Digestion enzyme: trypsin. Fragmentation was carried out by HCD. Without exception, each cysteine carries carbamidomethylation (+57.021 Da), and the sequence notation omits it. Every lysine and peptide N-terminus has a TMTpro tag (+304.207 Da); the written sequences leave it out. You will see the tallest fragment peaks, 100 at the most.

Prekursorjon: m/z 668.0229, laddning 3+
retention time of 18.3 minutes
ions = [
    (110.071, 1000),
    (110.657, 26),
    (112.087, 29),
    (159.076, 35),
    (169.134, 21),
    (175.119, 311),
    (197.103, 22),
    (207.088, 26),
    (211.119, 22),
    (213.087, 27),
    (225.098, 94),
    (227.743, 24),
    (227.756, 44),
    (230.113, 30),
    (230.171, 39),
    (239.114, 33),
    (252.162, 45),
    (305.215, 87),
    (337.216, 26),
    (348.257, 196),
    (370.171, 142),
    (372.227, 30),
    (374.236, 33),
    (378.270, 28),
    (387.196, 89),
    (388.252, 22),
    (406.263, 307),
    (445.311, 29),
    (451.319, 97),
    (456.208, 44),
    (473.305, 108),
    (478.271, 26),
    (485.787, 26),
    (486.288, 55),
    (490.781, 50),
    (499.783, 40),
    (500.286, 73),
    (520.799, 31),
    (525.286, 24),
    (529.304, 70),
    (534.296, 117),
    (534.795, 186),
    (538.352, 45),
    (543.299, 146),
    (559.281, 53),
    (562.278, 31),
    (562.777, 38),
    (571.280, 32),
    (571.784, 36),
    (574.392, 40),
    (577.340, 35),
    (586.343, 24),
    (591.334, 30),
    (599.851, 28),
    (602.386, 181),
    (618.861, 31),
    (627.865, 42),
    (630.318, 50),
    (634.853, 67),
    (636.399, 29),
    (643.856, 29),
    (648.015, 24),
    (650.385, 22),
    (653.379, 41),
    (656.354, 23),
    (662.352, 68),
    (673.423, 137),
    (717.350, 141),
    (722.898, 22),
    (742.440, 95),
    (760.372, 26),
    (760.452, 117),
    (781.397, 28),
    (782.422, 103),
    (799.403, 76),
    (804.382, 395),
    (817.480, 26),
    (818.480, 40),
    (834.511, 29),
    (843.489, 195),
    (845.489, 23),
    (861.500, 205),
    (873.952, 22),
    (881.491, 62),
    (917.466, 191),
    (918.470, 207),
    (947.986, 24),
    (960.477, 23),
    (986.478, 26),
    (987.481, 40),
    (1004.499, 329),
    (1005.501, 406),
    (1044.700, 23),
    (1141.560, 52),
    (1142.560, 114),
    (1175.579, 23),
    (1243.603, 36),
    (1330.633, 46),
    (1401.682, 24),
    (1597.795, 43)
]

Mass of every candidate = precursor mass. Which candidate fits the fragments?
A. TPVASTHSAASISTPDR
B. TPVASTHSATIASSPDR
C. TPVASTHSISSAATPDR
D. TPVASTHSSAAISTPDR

Option C, TPVASTHSISSAATPDR. Count of matched b and y ions: 13 for A, 13 for B, 18 for C and 13 for D.

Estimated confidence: 0.99
Fragment matches: 110.071 imm H, 112.087 imm R-NH3, 159.076 AS internal, 175.119 y1+, 197.103 HS-CO internal, 207.088 HS-H2O internal, 211.119 TH-CO internal, 213.087 PD internal, 225.098 HS internal, 230.113 SAA internal, 239.114 TH internal, 305.215 cleaved tag, 370.171 y3-NH3+, 378.270 a1+, 387.196 y3+, 406.263 b1+, 490.781 b7-H2O++, 499.783 b7++, 534.296 b8-H2O++, 543.299 b8++, 559.281 y5+, 562.278 y11-H2O++, 562.777 y11-NH3++, 571.280 y11++, 571.784 y11++ M+1, 574.392 a3+, 599.851 b9++, 602.386 b3+, 630.318 y6+, 662.352 prec-NH3+++, 673.423 b4+, 717.350 y7+, 742.440 b5-H2O+, 760.452 b5+, 804.382 y8+, 843.489 b6-H2O+, 861.500 b6+, 917.466 y9+, 918.470 y9+ M+1, 986.478 y10-H2O+, 987.481 y10-NH3+, 1004.499 y10+, 1005.501 y10+ M+1, 1141.560 y11+